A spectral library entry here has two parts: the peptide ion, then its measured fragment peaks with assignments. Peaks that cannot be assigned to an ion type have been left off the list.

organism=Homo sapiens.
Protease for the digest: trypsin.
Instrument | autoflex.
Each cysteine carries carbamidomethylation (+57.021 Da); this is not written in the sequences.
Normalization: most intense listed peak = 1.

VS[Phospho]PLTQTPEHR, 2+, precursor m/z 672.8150
312.174 | 0.03 y2
379.228 | 0.03 b4-H3PO4
434.711 | 0.04 y7++
480.280 | 0.02 b5-H3PO4
530.777 | 0.02 y9-H2O++
531.272 | 0.03 y9-NH3++
538.271 | 0.13 y4
539.783 | 0.09 y9++
623.283 | 0.03 y10++
623.827 | 1.00 precursor-H3PO4++
639.317 | 0.16 y5
709.391 | 0.04 b7-H3PO4
749.363 | 0.03 y6-H2O
767.374 | 0.12 y6
868.423 | 0.21 y7
935.470 | 0.02 b9-H3PO4
981.506 | 0.08 y8
1078.565 | 0.03 y9
P(correct): 0.99